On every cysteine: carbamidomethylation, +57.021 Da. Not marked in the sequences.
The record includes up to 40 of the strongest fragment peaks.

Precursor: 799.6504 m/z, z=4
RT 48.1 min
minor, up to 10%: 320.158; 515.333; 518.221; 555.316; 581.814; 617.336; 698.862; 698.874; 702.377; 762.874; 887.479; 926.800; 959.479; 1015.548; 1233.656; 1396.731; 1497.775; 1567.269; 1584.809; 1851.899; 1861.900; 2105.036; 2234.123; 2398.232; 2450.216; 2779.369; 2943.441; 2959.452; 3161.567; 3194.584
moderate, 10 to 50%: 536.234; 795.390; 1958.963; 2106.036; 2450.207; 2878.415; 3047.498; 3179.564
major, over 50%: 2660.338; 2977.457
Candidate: FATTDPLSEKFPYNSTYAFQ[Deamidated]ENKLGLGR
How sure: 55%
Next best: FATTDPLSEKFPYNSTYAFQEN[Deamidated]KLGLGR - 40%
The site of the modification is ambiguous.
Protein match: RHS repeat-associated core domain-containing protein (D1632_15395, A0A3M7L9P9)
Residues: 875-902
Measured neutral mass: 3194.572 Da
Peak annotations (best match): 2660.338 [y23+] | 2977.457 [y26+] | 1958.963 [y17+] | 795.390 [parent-NH3++++] | 2450.207 [y21+] | 2106.036 [y18+] | 536.234 [b5+] | 1584.809 [y14+] | 515.333 [y5+] | 1396.731 [y12+] | 1015.548 [y9+] | 959.479 [y25+++] | 2959.452 [y26-H2O+] | 1233.656 [y11+] | 1861.900 [y16+] | 518.221 [b5-H2O+] | 2234.123 [y19+] | 581.814 [y10++] | 1497.775 [y13+] | 555.316 [int PLSEK] | 320.158 [b3+] | 617.336 [y11++] | 698.862 [y12++]

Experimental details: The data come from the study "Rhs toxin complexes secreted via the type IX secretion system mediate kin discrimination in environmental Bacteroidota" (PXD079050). Taxonomy: Chryseobacterium nematophagum. The sample: material: culture supernatant (secreted proteins); genotype: wild type; time: overnight culture; extract: TCA precipitation. Proteins were digested with trypsin. For these measurements the instrument was timsTOF HT.